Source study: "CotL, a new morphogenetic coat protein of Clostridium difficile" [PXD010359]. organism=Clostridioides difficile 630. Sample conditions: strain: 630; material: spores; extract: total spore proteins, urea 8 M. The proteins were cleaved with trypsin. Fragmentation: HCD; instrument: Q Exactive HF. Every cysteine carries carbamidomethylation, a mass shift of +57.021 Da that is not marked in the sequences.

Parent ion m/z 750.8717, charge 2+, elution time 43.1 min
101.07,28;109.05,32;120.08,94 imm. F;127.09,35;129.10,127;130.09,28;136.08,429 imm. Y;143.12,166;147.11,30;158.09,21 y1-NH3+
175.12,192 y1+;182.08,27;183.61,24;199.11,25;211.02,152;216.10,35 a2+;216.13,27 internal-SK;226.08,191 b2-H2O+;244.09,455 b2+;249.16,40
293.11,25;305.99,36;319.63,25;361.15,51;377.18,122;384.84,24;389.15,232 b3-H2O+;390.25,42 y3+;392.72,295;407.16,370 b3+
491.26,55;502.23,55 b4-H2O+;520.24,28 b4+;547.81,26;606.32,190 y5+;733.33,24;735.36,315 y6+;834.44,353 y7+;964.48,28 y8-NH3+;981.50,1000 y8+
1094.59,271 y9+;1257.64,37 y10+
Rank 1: ENYIFVESESKR
How sure: 99%
Mods: none
Monoisotopic mass: 1499.7256 Da
Intensity explained: 76%
Bonds covered: 8 of 11
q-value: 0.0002
Source protein: tRNA 2-selenouridine synthase,selenophosphate-dependent Rhodanese-like domain protein (CD630_13250, Q18BI8)
Protein's organism: Clostridioides difficile
Precursor neutral mass: 1499.729 Da
Order taken from the database: E1-N2, S8-E9, S10-K11